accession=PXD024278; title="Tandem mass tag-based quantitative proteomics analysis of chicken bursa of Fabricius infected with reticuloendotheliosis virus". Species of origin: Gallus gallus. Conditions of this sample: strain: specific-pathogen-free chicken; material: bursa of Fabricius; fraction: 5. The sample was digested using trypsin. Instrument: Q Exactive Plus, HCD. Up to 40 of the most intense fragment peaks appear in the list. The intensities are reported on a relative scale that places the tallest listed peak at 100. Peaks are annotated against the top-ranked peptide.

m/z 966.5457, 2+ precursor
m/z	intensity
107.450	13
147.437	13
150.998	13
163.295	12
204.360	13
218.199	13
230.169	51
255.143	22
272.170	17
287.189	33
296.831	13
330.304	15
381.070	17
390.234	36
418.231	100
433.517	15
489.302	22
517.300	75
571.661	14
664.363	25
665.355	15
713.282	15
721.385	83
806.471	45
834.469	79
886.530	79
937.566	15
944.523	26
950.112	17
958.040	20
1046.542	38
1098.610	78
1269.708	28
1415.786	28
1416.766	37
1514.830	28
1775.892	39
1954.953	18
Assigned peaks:
272.170 y2
886.530 y8
1098.610 y10
1415.786 y13
1514.830 y14
287.189 b1
418.231 b2
517.300 b3
664.363 b4
721.385 b5
834.469 b6
1046.542 b8
255.143 y2-NH3
390.234 a2
489.302 a3
806.471 a6
230.169 cleaved tag
Matches: {"(tmt)-GMVFGIPDSILTVTPR": "confident"}
Modified residues: a TMT 6/10/11-plex tag on the N-terminus; Molecular formula: C85[13C]4H147N20[15N]O24S; Calculated monoisotopic mass: 1931.0753 Da; Error: +0.8 ppm; Explained intensity: 69%; Backbone bonds with an ion: 8 of 15; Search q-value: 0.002; Precursor neutral mass: 1931.077 Da; Order not fixed by the main ion series: P7-D8, S9-T14, P15-R16